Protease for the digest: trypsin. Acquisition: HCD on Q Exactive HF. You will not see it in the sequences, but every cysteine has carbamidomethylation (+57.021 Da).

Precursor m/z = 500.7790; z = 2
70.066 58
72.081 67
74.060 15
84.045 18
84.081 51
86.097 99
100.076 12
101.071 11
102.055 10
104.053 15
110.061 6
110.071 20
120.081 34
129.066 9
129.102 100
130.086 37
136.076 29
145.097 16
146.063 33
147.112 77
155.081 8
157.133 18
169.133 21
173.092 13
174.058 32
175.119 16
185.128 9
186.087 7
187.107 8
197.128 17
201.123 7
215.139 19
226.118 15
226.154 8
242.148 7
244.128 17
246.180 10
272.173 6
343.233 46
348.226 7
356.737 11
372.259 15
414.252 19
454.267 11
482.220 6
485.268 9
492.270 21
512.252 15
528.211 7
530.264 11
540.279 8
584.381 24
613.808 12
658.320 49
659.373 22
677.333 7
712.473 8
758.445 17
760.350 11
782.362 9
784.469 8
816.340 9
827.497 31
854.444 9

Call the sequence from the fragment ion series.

Since the precursor at m/z 500.7790 has charge 2+, its neutral mass is 999.543 Da.

y ladder, read from the C-terminal end, beginning with water plus a proton (19.018):
y1 147.112: +128.094 = K
y2 246.180: +99.068 = V
y3 343.233: +97.053 = P
y5 584.381: +241.148 = a gap that fits L/I + Q (order open)
y6 712.473: +128.092 = K
y7 827.497: +115.024 = D
The last y ion falls 173.05 short of MH+, which corresponds to M with the terminal +42.01

b series, N-terminal end first, starting from the mass of a proton (1.007):
b1 174.058: +173.051 = M with the terminal +42.01
b ion 530.264: +356.206 = an unread stretch
b ion 658.320: +128.056 = Q
b ion 854.444: +196.124 = a gap that fits P + V (order open)
Final b -> MH+ less water: 128.10 = K

From b 530.264, y 584.381 and the neutral mass: 113.09 = L/I

Match = [+42.0106]-MDKLQPVK, mass (calc.) = 999.542 Da. Caveat: nothing in these steps tells L from I.

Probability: 99%
Peak labels:
m/z 129.10: y1-H2O
m/z 86.10: Imm-L/I
m/z 147.11: y1
m/z 72.08: Imm-V
m/z 70.07: Imm-P
m/z 84.08: Imm-K-NH3
m/z 658.32: b5
m/z 343.23: y3
m/z 130.09: y1-NH3
m/z 146.06: a1
m/z 174.06: b1
m/z 827.50: y7
m/z 584.38: y5
m/z 492.27: prec-NH3^2
m/z 169.13: internal PV-CO
m/z 414.25: y7^2
m/z 84.05: Imm-Q-NH3
m/z 244.13: internal DK
m/z 197.13: internal PV
m/z 226.12: internal QP
m/z 104.05: Imm-M
m/z 512.25: b4-H2O
m/z 454.27: y4-NH3
m/z 530.26: b4
m/z 356.74: y6^2
m/z 101.07: Imm-Q
m/z 246.18: y2
m/z 854.44: b7
m/z 485.27: internal DKLQ
m/z 712.47: y6
m/z 242.15: internal LQ
m/z 348.23: y6-NH3^2